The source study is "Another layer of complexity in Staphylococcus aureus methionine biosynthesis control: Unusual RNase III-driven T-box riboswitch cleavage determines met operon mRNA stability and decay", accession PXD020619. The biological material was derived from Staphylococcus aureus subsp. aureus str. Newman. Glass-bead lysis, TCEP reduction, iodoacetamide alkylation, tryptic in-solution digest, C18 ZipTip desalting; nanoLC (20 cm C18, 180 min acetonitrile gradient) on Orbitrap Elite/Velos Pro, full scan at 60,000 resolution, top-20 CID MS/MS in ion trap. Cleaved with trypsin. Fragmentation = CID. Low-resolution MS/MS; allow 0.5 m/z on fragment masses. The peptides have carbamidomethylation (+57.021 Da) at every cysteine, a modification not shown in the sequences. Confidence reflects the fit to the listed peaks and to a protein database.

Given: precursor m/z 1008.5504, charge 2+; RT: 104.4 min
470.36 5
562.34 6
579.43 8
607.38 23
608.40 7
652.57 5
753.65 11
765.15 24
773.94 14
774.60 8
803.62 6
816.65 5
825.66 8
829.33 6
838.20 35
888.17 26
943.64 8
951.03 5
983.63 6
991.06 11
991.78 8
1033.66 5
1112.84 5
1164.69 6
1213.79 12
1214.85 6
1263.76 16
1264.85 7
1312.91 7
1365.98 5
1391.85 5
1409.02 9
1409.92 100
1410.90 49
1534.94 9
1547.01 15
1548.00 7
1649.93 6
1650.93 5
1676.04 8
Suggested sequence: IQVEHPVTEMVTGIDLVK[Label:13C(6)15N(2)] [99%]
Modified residues: a heavy SILAC label on K18; Elemental formula: C83[13C]6H150N20[15N]2O28S; Mass error: +0.5 ppm; Matched intensity: 79%; Residues the ladder does not order: I1-Q2, G13-I14, L16-K18
Fragment assignments: b4 = 470.36 | a5 = 579.43 | b5 = 607.38 | b5 isotope = 608.40 | y6 = 652.57 | y7 = 753.65 | y14-H2O^2+ = 765.15 | y14^2+ = 773.94 | b7 = 803.62 | b15^2+ = 825.66 | y16^2+ = 888.17 | y9 = 983.63 | b9 = 1033.66 | y10 = 1112.84 | b10 = 1164.69 | y11 = 1213.79 | y11 isotope = 1214.85 | b11 = 1263.76 | b11 isotope = 1264.85 | y12 = 1312.91 | y13-H2O = 1391.85 | y13 = 1409.92 | y13 isotope = 1410.90 | b14 = 1534.94 | y14 = 1547.01 | y14 isotope = 1548.00 | b15 = 1649.93 | b15 isotope = 1650.93 | y15 = 1676.04